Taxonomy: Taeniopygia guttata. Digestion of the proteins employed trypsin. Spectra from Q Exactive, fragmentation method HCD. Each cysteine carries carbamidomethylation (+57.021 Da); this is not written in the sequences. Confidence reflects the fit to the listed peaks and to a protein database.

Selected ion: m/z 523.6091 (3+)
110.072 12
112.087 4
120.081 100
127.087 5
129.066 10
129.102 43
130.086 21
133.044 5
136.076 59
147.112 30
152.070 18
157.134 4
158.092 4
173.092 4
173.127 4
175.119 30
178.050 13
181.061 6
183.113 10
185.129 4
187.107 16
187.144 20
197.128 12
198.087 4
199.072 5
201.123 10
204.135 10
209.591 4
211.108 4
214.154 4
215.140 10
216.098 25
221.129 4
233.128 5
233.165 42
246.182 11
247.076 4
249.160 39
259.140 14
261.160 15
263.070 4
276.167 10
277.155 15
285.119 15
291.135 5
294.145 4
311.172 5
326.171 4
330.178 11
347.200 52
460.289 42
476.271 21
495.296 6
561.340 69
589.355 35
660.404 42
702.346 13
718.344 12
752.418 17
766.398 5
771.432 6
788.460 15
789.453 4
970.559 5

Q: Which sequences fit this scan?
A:
- LKDM(ox)VDVYLETVK (very likely, 90%)

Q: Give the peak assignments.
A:
mz,ion
147.112,y1
246.182,y2
476.271,y4
589.355,y5
752.418,y6
718.344,b6
129.102,y1-H2O
130.086,y1-NH3
136.076,immonium Y

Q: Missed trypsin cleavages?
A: The enzyme failed to cut after K2, giving a count of 1.

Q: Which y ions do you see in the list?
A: y1, y2, y4, y5 and y6.

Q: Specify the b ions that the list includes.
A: b6.

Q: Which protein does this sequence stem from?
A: Apolipoprotein A-I (B5G357), residues 34 to 46 (not unique: other genes encoding it, 1).